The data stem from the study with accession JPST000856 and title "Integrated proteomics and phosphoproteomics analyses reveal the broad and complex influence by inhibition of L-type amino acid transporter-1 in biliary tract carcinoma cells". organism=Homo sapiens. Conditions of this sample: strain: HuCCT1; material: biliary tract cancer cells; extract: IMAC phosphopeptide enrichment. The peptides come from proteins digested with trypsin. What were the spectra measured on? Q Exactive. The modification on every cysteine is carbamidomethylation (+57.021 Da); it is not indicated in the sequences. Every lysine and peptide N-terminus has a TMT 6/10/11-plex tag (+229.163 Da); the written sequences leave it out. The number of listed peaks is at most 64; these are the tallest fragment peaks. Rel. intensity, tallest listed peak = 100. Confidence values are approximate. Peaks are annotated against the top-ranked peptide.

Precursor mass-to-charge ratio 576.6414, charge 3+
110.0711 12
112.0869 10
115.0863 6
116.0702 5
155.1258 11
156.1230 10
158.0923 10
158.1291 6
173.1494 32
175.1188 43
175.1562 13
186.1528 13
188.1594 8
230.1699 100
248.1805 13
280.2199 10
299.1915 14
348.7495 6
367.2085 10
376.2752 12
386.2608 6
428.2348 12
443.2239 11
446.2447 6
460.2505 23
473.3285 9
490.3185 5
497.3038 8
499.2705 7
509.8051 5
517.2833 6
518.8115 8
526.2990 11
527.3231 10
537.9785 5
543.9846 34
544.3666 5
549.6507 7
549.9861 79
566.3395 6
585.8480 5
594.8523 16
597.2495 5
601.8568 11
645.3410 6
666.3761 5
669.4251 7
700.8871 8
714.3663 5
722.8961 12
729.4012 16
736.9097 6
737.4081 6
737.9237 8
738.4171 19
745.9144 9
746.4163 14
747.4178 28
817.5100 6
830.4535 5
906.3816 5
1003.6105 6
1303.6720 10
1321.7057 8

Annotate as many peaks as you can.
y_1 +R = 175.12; y_4 +PST = 460.25; y_5 +K = 817.51; y_7 +SV = 1003.61; y_8²⁺ +Q = 566.34; y_9²⁺ +A = 601.86; y_10²⁺ +E = 666.38; b_3 +S[+79.9663]EA = 597.25; y_1-NH3 = 158.09; y_4-NH3 = 443.22; b_2-H3PO4 = 428.23; b_3-H3PO4 = 499.27; b_5-H3PO4 = 714.37; b_7-H3PO4²⁺ = 585.85; parent-H3PO4³⁺ = 543.98; internal SVK = 544.37; immonium R-NH3 = 112.09; intact tag = 230.17

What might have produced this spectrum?
- S[+79.9663]EAQSVKPSTR | firm

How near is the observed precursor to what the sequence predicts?
Referenced to the computed m/z of 576.6413, the error is +0.2 ppm.

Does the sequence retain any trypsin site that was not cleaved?
No missed cleavages.

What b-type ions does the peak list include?
b3.